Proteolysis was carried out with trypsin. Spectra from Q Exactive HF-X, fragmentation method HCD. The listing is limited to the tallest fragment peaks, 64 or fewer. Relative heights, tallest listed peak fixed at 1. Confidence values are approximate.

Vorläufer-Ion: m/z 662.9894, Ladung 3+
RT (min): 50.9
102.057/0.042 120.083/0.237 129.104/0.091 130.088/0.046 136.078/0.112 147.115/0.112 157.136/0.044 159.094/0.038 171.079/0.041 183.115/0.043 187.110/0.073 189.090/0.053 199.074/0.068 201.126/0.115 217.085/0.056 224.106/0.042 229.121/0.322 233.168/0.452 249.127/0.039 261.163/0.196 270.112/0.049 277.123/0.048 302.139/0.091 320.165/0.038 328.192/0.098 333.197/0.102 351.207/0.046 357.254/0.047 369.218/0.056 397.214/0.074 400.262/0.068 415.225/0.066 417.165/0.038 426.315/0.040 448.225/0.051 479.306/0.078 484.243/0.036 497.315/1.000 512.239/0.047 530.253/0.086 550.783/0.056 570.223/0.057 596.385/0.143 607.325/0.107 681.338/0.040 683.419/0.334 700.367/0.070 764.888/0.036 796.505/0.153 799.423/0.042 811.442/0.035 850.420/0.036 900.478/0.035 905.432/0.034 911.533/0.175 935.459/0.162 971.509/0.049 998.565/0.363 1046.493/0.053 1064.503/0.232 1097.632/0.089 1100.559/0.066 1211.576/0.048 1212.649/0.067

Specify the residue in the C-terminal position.
That is lysine (K).

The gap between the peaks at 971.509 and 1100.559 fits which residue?
The spacing comes out at 129.050. That corresponds to glutamate (E), residue mass 129.043.

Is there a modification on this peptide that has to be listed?
None.

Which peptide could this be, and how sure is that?
ESAGNEWLEATHSMSPLK
Conf.: 99%

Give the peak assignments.
102.06: a1, 129.10: y1-H2O, 130.09: y1-NH3, 147.12: y1, 159.09: Imm-W, 189.09: a2, 199.07: b2-H2O, 217.09: b2, 270.11: b3-H2O, 357.25: y3, 550.78: y10(2+), 570.22: b6-H2O, 607.33: y11(2+), 700.37: y12(2+), 764.89: y13(2+), 799.42: y7, 850.42: y15(2+), 900.48: y8, 971.51: y9, 1100.56: y10
Likely interfering peptide: LDVSDLSVPPGVK, 2+, precursor 663.38. Ions: 229.12: b2, 328.19: b3, 400.26: y4, 415.23: b4, 497.32: y5, 530.25: b5, 596.39: y6, 683.42: y7, 796.51: y8, 911.53: y9, 998.57: y10, 1097.63: y11